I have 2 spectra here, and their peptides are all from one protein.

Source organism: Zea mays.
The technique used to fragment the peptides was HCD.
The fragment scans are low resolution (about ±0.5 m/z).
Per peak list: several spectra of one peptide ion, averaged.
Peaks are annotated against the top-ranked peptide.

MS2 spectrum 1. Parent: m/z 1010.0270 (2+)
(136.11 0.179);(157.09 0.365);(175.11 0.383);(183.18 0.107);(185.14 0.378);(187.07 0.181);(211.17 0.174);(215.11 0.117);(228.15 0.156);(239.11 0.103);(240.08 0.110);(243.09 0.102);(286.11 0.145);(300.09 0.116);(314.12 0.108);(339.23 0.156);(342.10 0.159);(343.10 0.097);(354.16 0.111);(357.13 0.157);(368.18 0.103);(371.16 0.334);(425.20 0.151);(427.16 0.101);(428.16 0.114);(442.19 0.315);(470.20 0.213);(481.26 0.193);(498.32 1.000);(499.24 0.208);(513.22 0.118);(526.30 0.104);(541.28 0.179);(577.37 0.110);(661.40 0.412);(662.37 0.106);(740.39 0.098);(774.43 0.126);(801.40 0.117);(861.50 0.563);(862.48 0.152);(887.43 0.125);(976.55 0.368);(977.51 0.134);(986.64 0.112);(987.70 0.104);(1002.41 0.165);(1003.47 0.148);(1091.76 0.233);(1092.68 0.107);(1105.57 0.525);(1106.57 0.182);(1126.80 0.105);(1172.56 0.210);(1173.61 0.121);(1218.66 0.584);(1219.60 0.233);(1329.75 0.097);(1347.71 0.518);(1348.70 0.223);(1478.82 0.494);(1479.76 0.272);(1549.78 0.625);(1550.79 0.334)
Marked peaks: 175.11 (y1 +R) | 498.32 (y4 +PLL) | 661.40 (y5 +Y) | 774.43 (y6 +L) | 861.50 (y7 +S) | 976.55 (y8 +D) | 1105.57 (y9 +E) | 1218.66 (y10 +L) | 1347.71 (y11 +E) | 1478.82 (y12 +M) | 1549.78 (y13 +A) | 185.14 (b2 +AL) | 314.12 (b3 +E) | 371.16 (b4 +G) | 470.20 (b5 +V) | 541.28 (b6 +A) | 801.40 (b8 +ME) | 481.26 (y4-NH3) | 1329.75 (y11-H2O) | 354.16 (b4-NH3) | 157.09 (a2) | 286.11 (a3) | 442.19 (a5) | 513.22 (a6) | 136.11 (imm(Y)) | 499.24 (y4 iso1) | 662.37 (y5 iso1) | 862.48 (y7 iso1) | 977.51 (y8 iso1) | 1106.57 (y9 iso1) | 1219.60 (y10 iso1) | 1348.70 (y11 iso1) | 1479.76 (y12 iso1) | 1550.79 (y13 iso1)
Assignment: ALEGVAMELEDSLYPLLR - confident, 99%

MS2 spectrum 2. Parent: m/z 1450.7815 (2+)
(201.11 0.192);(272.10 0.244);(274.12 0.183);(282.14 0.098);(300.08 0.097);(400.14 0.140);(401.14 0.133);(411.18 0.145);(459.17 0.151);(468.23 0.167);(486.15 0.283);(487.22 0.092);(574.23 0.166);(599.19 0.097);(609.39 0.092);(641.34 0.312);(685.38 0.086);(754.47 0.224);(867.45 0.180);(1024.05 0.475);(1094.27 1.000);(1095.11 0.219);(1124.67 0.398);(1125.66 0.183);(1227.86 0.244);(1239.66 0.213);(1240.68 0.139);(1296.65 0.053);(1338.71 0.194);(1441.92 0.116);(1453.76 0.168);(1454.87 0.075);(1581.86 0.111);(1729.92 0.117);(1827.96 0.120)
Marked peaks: 272.10 (y2 +PR) | 400.14 (y3 +K) | 641.34 (y6 +IGA) | 754.47 (y7 +L) | 867.45 (y8 +L) | 1124.67 (y10 +WA) | 1239.66 (y11 +D) | 1338.71 (y12 +V) | 1453.76 (y13 +D) | 1581.86 (y14 +Q) | 1827.96 (y16 +VF) | 1094.27 (y19^2+ +PYV) | 486.15 (b5) | 599.19 (b6 +I) | 411.18 (b4-H2O) | 468.23 (b5-H2O) | 201.11 (a2) | 1441.92 (precursor-H2O^2+) | 487.22 (b5 iso1) | 1125.66 (y10 iso1) | 1240.68 (y11 iso1) | 1454.87 (y13 iso1)
Assignment: EVSIGIDPYVVFQDVDWALLIGAKPR - confident, 99%

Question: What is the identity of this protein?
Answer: Malate dehydrogenase [NADP], chloroplastic (P15719).

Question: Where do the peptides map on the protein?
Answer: ALEGVAMELEDSLYPLLR (134-151), EVSIGIDPYVVFQDVDWALLIGAKPR (152-177).

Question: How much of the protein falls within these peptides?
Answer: In residues: 44 of 432, or 10%.